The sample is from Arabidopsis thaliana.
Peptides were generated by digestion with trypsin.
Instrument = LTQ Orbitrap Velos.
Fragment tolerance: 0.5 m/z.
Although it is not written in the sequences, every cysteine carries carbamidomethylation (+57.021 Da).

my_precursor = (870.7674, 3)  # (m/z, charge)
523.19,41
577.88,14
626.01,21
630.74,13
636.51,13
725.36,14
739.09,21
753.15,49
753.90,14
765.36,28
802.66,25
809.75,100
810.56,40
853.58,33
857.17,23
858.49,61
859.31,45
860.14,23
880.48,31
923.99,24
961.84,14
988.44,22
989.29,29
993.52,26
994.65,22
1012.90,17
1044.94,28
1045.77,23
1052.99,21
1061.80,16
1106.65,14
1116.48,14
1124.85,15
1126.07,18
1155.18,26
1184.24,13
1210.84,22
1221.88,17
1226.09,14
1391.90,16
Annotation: 523.19: y(4), 636.51: y(5), 765.36: y(6), 880.48: y(7), 993.52: y(8), 1106.65: y(9), 1061.80: y(19)^2+, 1126.07: y(20)^2+, 753.15: b(14)^2+, 809.75: b(15)^2+, 988.44: b(18)^2+, 1044.94: b(19)^2+, 1124.85: b(20)^2+, 857.17: b(16)-H2O^2+
Shortlist:
* (ac)-LFGEAPHLPDSAINLLDELCSTR, 0.35